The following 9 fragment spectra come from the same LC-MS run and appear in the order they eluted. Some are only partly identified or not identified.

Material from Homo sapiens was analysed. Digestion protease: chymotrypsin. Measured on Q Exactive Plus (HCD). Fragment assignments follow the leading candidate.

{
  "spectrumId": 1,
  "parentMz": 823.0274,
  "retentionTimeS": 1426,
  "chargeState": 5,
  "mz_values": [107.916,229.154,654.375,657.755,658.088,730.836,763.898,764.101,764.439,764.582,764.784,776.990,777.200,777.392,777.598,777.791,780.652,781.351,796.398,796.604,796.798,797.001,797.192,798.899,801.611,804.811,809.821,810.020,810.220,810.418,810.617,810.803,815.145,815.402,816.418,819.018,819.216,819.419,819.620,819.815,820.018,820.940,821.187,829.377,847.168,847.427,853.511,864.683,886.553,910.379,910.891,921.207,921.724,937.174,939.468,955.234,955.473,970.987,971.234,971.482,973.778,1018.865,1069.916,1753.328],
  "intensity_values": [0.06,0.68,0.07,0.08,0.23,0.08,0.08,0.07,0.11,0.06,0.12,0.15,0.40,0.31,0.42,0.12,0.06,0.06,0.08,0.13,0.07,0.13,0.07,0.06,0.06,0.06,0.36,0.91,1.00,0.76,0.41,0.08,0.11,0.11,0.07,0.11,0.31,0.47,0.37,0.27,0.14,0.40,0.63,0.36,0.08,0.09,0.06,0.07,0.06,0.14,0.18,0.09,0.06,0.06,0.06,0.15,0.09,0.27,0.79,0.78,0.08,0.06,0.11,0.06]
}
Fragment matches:
- y2, 229.15
- y6, 654.38
- y18+++, 657.76
- y18+++ 13C, 658.09
- b14++, 730.84
- prec-CH4SO^5, 809.82
- prec-CH4SO^5 13C, 810.02
- prec-CH4SO^5 13C2, 810.22
- prec-CH4SO^5 13C3, 810.42
- prec-H2O^5, 819.02
- prec-NH3^5, 819.22
- prec-NH3^5 13C, 819.42
- prec-NH3^5 13C2, 819.62
- prec-NH3^5 13C3, 819.82
- b8, 829.38
- y8, 853.51
- y16++, 886.55
- b17++, 910.38
- b20++, 1069.92
Top candidate: RSSTNPADSRTEASEDDM[Oxidation]GDKAPKRAKPIKKAPKAEPL selected as M+2
Probability: 60%

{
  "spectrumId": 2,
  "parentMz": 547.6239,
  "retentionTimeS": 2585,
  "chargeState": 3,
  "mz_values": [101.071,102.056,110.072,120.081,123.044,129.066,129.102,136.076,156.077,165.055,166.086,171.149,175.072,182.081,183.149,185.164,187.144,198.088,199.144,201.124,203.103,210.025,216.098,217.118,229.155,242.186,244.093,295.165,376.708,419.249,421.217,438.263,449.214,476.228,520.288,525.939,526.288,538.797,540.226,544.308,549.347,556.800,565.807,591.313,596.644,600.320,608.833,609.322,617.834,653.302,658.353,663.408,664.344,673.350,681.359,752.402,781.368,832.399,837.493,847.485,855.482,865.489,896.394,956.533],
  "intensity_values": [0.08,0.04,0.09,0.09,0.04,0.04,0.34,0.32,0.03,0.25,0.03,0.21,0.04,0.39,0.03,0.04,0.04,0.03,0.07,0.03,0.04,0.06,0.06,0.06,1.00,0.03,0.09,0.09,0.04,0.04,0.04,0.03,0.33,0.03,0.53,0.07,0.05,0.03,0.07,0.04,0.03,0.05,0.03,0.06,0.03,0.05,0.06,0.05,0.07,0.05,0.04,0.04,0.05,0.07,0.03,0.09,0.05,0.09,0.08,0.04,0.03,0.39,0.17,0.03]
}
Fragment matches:
- immonium Q, 101.07
- immonium E, 102.06
- immonium Y, 136.08
- y1, 182.08
- b2, 242.19
- y2, 295.17
- b7-H2O++, 419.25
- b10-H2O++, 556.80
- b10++, 565.81
- b11-H2O++, 600.32
- b11++, 609.32
- b12-H2O++, 664.34
- b12++, 673.35
- y8-H2O, 896.39
- b8, 956.53
Top candidate: KIKEINETSSSQLY selected as M+1
Probability: 99%
Modified residues: none; From protein: Threonine synthase-like 1 (THNSL1, Q8IYQ7); Organism: Homo sapiens

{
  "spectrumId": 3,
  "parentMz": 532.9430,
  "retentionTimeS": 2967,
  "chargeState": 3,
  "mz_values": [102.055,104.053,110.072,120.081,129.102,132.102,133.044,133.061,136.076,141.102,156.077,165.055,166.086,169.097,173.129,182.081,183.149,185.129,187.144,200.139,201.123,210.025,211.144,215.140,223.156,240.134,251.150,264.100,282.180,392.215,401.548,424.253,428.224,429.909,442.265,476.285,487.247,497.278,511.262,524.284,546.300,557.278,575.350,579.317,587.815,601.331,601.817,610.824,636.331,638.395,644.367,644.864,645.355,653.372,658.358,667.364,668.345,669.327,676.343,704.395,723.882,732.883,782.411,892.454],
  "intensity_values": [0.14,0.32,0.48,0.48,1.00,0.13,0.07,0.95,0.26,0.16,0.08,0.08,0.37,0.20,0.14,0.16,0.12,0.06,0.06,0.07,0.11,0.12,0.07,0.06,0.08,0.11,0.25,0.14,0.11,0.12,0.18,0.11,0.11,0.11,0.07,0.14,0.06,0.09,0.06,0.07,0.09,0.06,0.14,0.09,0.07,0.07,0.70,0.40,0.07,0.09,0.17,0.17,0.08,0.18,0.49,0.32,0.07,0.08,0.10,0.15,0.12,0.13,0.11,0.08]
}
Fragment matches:
- a1, 102.06
- immonium M, 104.05
- immonium H, 110.07
- y1, 133.06
- y2, 264.10
- b4-H2O, 424.25
- b4, 442.27
- b5, 579.32
- b10-H2O++, 601.82
- b10++, 610.82
- b11-H2O++, 658.36
- b11++, 667.36
- b6-H2O, 676.34
- b12-H2O++, 723.88
- b12++, 732.88
Top candidate: EAKIHDLREQLMN
Probability: 90%
Modified residues: none; From protein: Disks large homolog 4 (DLG4, P78352); Organism: Homo sapiens

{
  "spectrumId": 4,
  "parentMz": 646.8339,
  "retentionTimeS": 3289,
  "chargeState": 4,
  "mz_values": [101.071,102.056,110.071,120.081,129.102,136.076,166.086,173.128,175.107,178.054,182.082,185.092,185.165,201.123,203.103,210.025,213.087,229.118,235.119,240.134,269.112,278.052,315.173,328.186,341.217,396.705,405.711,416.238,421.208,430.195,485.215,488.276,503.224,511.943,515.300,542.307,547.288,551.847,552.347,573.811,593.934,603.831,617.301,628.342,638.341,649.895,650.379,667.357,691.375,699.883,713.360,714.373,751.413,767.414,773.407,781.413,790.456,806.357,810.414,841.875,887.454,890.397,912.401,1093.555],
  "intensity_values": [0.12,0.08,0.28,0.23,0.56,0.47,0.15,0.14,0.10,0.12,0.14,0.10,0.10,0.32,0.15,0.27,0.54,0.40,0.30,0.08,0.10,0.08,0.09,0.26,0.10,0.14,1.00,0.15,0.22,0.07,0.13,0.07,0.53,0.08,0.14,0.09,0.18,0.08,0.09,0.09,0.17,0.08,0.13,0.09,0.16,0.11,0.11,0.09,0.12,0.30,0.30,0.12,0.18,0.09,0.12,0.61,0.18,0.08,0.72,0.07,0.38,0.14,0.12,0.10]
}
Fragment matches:
- immonium E, 102.06
- immonium H, 110.07
- immonium Y, 136.08
- y1, 182.08
- int(PD-CO), 185.09
- a2, 201.12
- int(PD), 213.09
- b2, 229.12
- int(PH), 235.12
- y2, 269.11
- b3, 328.19
- y7-H2O++, 396.71
- y7++, 405.71
- y4-H2O, 485.22
- y4, 503.22
- int(PPIPH), 542.31
- b13-NH3++, 691.38
- b13++, 699.88
- y6, 713.36
- b14++, 781.41
- y7, 810.41
- b16++, 887.45
Top candidate: VEVVKKNTKGAEDYPDPPIPHSY selected as M+1
Probability: 90%
Modified residues: none; From protein: Sorbin and SH3 domain-containing protein 2 (SORBS2, O94875); Organism: Homo sapiens

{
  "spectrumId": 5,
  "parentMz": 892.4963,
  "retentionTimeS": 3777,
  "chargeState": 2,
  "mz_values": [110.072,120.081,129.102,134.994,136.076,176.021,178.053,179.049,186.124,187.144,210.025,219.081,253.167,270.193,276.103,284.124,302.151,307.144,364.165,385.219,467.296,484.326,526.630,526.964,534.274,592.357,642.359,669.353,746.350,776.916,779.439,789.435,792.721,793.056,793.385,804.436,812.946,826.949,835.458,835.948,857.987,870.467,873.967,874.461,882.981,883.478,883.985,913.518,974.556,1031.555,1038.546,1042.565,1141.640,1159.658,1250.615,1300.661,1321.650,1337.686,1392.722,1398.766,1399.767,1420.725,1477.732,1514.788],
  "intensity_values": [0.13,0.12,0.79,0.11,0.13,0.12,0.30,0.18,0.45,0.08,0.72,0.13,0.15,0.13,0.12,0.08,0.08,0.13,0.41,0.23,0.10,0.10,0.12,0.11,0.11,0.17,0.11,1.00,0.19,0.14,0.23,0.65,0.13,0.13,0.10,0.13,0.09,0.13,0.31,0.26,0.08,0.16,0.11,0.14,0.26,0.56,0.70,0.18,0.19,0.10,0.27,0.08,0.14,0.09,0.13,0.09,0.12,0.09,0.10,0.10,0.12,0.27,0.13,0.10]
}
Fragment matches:
- immonium F, 120.08
- b2-NH3, 253.17
- b2, 270.19
- b3, 385.22
- y4-NH3, 467.30
- y4, 484.33
- b5, 642.36
- b14++, 776.92
- y15-NH3++, 826.95
- y15++, 835.46
- b7, 870.47
- prec-H2O++, 882.98
- prec-NH3++, 883.48
- prec-NH3++ 13C, 883.99
- y9, 913.52
- y10, 1042.57
- y11, 1141.64
- y13, 1398.77
- y13 13C, 1399.77
Top candidate: IRDKEVEFGGPAPRVL selected as M+1
Probability: 99%
Modified residues: none; From protein: YLP motif-containing protein 1 (YLPM1, P49750); Organism: Homo sapiens

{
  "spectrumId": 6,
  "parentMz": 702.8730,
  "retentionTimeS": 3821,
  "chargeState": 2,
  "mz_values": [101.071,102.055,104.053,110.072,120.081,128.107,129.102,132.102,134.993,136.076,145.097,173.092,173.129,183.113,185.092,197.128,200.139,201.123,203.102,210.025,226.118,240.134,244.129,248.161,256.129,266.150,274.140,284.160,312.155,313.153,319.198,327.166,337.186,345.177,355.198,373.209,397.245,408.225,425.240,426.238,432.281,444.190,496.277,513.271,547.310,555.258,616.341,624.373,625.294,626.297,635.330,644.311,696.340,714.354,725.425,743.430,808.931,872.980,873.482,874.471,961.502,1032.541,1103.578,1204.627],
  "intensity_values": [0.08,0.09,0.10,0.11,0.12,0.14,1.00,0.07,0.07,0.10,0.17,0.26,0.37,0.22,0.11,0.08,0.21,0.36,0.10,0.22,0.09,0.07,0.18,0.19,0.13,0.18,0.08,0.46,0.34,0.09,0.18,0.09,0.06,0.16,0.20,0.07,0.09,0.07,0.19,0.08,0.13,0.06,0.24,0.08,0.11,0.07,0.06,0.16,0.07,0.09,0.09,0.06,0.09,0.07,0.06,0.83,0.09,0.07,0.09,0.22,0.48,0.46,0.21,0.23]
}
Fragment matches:
- y1-H2O, 102.06
- immonium M, 104.05
- int(TA-CO), 145.10
- int(TA), 173.09
- a2, 173.13
- b2-H2O, 183.11
- int(TT-H2O), 185.09
- int(PV), 197.13
- int(AK), 200.14
- b2, 201.12
- int(TT), 203.10
- int(TAA-H2O), 226.12
- int(TAA), 244.13
- y2, 248.16
- int(TTA-H2O), 256.13
- int(TTA), 274.14
- b3-H2O, 284.16
- int(PVD), 312.16
- y3, 319.20
- int(TTAA), 345.18
- b4-H2O, 355.20
- b4, 373.21
- int(PVDI), 425.24
- b5-H2O, 426.24
- y4, 432.28
- int(PVDIA), 496.28
- b6-H2O, 513.27
- y5, 547.31
- int(PVDIAK), 624.37
- b7-H2O, 644.31
- y7-H2O, 725.43
- y7, 743.43
- y8, 874.47
- y9, 961.50
- y10, 1032.54
- y11, 1103.58
- y12, 1204.63
Top candidate: VTTAASMPVDIAKT
Probability: 99%
Modified residues: none; From protein: Mitochondrial 2-oxoglutarate/malate carrier protein (SLC25A11, Q02978); Organism: Homo sapiens

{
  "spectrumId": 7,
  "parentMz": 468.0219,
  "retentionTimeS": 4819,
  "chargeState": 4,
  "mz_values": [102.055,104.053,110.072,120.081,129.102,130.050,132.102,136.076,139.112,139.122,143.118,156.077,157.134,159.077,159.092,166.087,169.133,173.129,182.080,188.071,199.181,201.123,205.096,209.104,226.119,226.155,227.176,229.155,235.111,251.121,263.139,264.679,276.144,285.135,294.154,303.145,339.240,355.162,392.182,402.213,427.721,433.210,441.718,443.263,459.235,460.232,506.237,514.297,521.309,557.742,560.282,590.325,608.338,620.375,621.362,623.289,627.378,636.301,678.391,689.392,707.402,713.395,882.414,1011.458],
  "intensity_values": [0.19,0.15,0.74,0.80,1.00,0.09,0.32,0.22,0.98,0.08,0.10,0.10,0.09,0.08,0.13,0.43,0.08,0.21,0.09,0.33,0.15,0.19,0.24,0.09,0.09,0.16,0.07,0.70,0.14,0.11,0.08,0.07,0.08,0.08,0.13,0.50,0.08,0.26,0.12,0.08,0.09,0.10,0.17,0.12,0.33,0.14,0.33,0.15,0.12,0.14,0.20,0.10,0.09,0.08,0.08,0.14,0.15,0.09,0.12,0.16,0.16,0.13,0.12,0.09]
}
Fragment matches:
- immonium E, 102.06
- immonium H, 110.07
- immonium F, 120.08
- y1, 166.09
- a2, 173.13
- b2, 201.12
- y2-H2O, 285.14
- int(GVH), 294.15
- y2, 303.15
- int(PKI), 339.24
- y3, 402.21
- b4, 443.26
- y4, 459.24
- y5, 560.28
- b6, 627.38
- b7-NH3, 707.40
Top candidate: ISNKIAPKIIETTGVHF selected as M+1
Probability: 99%
Modified residues: none; From protein: WASH complex subunit 4 (WASHC4, Q2M389); Organism: Homo sapiens

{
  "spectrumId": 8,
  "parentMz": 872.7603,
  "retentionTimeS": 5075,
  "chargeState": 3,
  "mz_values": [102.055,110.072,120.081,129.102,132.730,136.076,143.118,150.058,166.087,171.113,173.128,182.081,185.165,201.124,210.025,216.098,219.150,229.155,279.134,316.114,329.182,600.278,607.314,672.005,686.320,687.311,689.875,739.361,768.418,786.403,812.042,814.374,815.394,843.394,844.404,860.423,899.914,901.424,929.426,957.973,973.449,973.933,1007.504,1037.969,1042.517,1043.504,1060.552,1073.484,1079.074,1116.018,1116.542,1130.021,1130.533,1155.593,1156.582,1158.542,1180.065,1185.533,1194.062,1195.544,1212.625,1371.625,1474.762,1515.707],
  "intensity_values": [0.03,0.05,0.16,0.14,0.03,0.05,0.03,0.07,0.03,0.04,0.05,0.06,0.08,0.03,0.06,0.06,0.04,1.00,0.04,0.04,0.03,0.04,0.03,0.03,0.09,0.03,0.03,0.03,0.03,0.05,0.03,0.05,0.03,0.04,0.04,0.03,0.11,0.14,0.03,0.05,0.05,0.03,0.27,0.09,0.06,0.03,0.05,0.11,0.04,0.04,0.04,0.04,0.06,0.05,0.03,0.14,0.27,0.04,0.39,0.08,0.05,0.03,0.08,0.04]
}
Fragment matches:
- immonium E, 102.06
- immonium F, 120.08
- int(LG-CO), 143.12
- int(LG), 171.11
- y2, 229.16
- int(EGE), 316.11
- b13++, 686.32
- b16++, 814.37
- b19++, 899.91
- b20++, 973.45
- b21++, 1037.97
- b22++, 1073.48
- b23++, 1130.02
- b23++ 13C, 1130.53
- y13-H2O, 1155.59
- y13-NH3, 1156.58
- b24++, 1158.54
- b25-NH3++, 1185.53
- b25++, 1194.06
- b13, 1371.63
Top candidate: RFQPAREGEAGGDAGQGGGFEALGAPL selected as M+1
Probability: 90%
Modified residues: none; From protein: Kelch repeat and BTB domain-containing protein 11 (KBTBD11, O94819); Organism: Homo sapiens

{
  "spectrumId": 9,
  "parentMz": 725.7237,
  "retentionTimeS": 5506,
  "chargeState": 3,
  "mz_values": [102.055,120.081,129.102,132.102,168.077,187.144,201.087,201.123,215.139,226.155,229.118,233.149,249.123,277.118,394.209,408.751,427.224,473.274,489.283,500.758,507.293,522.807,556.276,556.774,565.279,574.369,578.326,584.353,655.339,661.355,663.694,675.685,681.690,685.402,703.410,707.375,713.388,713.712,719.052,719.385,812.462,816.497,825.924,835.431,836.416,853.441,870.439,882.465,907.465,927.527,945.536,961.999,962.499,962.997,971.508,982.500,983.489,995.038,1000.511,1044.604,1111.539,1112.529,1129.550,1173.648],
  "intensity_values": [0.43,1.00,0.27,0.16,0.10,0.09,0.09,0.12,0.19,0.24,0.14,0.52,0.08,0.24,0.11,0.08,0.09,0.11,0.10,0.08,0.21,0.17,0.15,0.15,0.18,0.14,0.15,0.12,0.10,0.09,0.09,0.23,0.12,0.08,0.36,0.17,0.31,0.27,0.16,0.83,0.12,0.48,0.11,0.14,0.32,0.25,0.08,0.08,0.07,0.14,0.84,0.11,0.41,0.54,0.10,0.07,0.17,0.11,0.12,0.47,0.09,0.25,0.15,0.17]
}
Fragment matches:
- immonium E, 102.06
- immonium F, 120.08
- y1, 132.10
- b2-H2O, 168.08
- int(AE), 201.09
- y4-NH3++, 201.12
- y2-H2O, 215.14
- int(PK), 226.16
- int(EV), 229.12
- y2, 233.15
- int(EF-CO), 249.12
- int(EF), 277.12
- b4-NH3, 394.21
- y7++, 408.75
- b8++, 427.22
- y8++, 473.27
- b9++, 500.76
- b5-NH3, 507.29
- y9++, 522.81
- b10-H2O++, 556.28
- b10-H2O++ 13C, 556.77
- b10++, 565.28
- y5, 574.37
- b6-NH3, 578.33
- y6-H2O, 685.40
- y6, 703.41
- b7-NH3, 707.38
- prec-H2O+++, 719.05
- prec-NH3+++, 719.39
- y7, 816.50
- b8-H2O, 835.43
- b8-NH3, 836.42
- b8, 853.44
- y8-H2O, 927.53
- y8, 945.54
- b17-H2O++, 962.00
- b17-NH3++, 962.50
- b17-NH3++ 13C, 963.00
- b9-H2O, 982.50
- b9-NH3, 983.49
- b9, 1000.51
- y9, 1044.60
- b10-H2O, 1111.54
- b10-NH3, 1112.53
- b10, 1129.55
- y10, 1173.65
Top candidate: QGPKIAEEFEVELERGKTL selected as M+2
Probability: 99%
Modified residues: none; From protein: Pyruvate carboxylase, mitochondrial (PC, P11498); Organism: Homo sapiens